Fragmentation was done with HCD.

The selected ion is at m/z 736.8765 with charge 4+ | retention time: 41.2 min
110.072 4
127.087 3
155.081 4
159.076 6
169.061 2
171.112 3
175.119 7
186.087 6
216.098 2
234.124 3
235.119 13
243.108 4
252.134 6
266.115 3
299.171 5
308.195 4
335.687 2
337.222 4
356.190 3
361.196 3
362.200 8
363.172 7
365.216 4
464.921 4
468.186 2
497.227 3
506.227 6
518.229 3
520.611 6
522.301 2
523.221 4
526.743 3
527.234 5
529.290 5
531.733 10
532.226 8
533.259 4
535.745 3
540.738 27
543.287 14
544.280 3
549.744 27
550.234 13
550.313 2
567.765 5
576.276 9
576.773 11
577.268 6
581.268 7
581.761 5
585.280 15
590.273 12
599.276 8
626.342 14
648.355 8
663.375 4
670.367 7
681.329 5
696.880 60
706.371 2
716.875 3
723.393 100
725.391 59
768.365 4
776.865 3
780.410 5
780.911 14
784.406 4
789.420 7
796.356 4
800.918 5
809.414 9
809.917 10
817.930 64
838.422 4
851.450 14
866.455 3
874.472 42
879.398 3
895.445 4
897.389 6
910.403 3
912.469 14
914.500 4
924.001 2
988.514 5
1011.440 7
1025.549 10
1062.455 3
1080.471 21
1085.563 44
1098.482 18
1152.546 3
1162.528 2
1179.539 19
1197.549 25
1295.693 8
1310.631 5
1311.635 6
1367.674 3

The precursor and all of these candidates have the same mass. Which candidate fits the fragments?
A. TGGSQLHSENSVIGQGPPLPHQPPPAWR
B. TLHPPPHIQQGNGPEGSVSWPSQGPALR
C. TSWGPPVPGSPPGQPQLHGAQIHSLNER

Answer: A
Count the b and y ions that match: 32 for A, 4 for B and 2 for C.

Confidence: 0.99
What each peak is: 110.07 imm(H) | 127.09 int(GP-CO) | 155.08 int(GP) | 159.08 b2 | 171.11 int(IG) | 175.12 y1 | 186.09 int(GQ) | 216.10 b3 | 235.12 int(PH) | 243.11 int(GQG) | 252.13 int(GPP) | 299.17 int(IGQ) | 308.20 int(PPL) | 356.19 int(IGQG) | 361.20 y2 | 362.20 y6++ | 365.22 int(GPPL) | 464.92 y12+++ | 468.19 int(HSEN) | 497.23 b10-H2O++ | 506.23 b10++ | 529.29 y4 | 540.74 b11-H2O++ | 543.29 y9++ | 549.74 b11++ | 590.27 b12-H2O++ | 599.28 b12++ | 626.34 y5 | 648.36 y11++ | 670.37 int(PPLPHQ) | 681.33 b7 | 696.88 y12++ | 706.37 y6-NH3 | 716.88 y13-NH3++ | 723.39 y6 | 725.39 y13++ | 768.37 b8 | 776.87 b16++ | 780.91 y14-NH3++ | 789.42 y14++ | 809.41 y15-NH3++ | 809.92 y15-NH3++ isotope | 817.93 y15++ | 838.42 b25+++ | 851.45 y7 | 874.47 y16++ | 879.40 b9-H2O | 924.00 y17++ | 988.51 y8 | 1011.44 b10 | 1080.47 b11-H2O | 1085.56 y9 | 1098.48 b11 | 1179.54 b12-H2O | 1197.55 b12 | 1295.69 y11 | 1310.63 b13 | 1311.64 b13 isotope